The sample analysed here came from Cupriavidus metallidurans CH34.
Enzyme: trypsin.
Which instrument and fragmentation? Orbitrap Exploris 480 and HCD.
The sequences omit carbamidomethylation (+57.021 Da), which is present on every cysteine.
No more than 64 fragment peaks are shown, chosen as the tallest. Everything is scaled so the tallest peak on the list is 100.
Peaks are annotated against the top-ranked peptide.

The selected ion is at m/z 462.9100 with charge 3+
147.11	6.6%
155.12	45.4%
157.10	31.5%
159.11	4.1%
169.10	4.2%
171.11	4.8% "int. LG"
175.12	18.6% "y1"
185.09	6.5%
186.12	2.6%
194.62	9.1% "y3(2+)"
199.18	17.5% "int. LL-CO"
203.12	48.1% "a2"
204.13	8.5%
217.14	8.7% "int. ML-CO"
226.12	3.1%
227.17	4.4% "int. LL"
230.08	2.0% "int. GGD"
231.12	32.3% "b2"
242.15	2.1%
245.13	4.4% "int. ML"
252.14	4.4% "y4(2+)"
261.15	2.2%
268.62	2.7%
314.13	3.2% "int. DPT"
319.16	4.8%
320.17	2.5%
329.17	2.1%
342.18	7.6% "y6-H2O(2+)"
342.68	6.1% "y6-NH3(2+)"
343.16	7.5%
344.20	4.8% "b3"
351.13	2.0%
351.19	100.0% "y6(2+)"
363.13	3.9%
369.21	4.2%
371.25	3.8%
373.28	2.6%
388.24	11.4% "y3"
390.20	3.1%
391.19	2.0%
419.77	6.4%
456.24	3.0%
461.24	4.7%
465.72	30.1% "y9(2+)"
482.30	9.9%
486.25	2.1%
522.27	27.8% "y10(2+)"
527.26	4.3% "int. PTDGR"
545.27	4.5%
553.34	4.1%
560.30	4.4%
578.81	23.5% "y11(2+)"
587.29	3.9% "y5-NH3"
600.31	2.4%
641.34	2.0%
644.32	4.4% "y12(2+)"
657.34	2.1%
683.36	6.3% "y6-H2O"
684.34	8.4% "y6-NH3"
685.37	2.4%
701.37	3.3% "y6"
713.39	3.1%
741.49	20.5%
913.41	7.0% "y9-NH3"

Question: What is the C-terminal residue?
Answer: Arginine [R].

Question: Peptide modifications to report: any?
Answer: None to report.

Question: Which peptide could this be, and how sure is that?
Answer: VMLLGGDPTDGRR
ID confidence: confident
Other possibilities: none found

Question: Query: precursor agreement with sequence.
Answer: Using the theoretical m/z of 462.9101, one obtains an error of -0.3 ppm.

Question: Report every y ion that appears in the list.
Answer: y1, y3, y4, y6, y9, y10, y11 and y12.

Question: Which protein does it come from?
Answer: Pirin family protein (Rmet_0273, Q1LRR7), residues 236 to 248.

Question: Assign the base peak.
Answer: What appears at m/z 351.19 is y6(2+), namely the last 6 residues (PTDGRR), charge 2+.